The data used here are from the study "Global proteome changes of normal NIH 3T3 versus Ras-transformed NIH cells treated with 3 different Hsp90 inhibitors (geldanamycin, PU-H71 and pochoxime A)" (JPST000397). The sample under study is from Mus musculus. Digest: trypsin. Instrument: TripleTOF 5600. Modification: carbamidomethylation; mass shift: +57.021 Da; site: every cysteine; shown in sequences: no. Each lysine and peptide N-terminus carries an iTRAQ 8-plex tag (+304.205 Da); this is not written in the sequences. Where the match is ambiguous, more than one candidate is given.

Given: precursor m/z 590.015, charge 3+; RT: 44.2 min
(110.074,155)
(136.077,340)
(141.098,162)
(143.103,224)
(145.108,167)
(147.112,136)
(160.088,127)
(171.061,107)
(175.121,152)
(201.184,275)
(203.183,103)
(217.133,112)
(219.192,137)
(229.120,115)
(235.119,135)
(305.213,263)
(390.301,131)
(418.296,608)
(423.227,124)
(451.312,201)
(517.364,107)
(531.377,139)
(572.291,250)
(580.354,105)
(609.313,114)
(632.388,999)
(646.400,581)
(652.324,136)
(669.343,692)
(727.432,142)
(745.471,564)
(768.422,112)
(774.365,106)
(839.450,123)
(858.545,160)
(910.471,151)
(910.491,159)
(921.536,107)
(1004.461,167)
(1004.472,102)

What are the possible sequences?
LVDIIAAVPPHYR (prob. 99%)

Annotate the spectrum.
H immonium = 110.07, Y immonium = 136.08, y1 = 175.12, int(DI) = 229.12, int(PH) = 235.12, tag ion = 305.21, a1 = 390.30, b1 = 418.30, b2 = 517.36, y4 = 572.29, b3 = 632.39, y5-17 = 652.32, y5 = 669.34, b4 = 745.47, y6 = 768.42, y7 = 839.45, b5 = 858.55, y8 = 910.49